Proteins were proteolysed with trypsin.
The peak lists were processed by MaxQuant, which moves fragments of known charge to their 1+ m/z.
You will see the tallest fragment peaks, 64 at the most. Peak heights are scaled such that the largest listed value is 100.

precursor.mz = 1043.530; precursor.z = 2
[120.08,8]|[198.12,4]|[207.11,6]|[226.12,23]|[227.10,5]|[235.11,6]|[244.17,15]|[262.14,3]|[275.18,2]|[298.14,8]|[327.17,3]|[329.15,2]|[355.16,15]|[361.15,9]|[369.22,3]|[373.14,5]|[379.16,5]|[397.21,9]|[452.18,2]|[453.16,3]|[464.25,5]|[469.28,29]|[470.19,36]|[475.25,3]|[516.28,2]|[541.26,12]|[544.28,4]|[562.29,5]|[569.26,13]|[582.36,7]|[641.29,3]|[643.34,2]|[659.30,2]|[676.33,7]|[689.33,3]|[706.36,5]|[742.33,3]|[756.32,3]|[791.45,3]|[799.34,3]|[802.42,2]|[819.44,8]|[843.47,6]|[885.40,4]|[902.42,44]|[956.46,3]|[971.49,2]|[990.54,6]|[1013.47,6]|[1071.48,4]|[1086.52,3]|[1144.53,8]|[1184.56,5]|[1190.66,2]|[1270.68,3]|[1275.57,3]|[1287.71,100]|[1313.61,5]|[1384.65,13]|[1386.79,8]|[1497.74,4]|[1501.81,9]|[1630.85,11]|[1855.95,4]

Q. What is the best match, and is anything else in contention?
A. TEPQEDVPSLFNFLPQPK
Match confidence: 99%

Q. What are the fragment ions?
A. 120.08 [Imm-F], 244.17 [y2], 355.16 [internal-EPQ], 373.14 [internal-QED], 469.28 [y4], 470.19 [internal-PQED], 569.26 [internal-PQEDV], 582.36 [y5], 706.36 [internal-PSLFNF], 799.34 [b7], 843.47 [y7], 990.54 [y8], 1190.66 [y10], 1270.68 [y11-NH3], 1287.71 [y11], 1386.79 [y12], 1501.81 [y13], 1630.85 [y14], 1855.95 [y16]

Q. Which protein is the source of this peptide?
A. Proline-rich protein PRCC (LOC113496667, A0A7E5VTT3, Trichoplusia ni), residues 48 to 65.

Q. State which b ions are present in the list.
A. b7.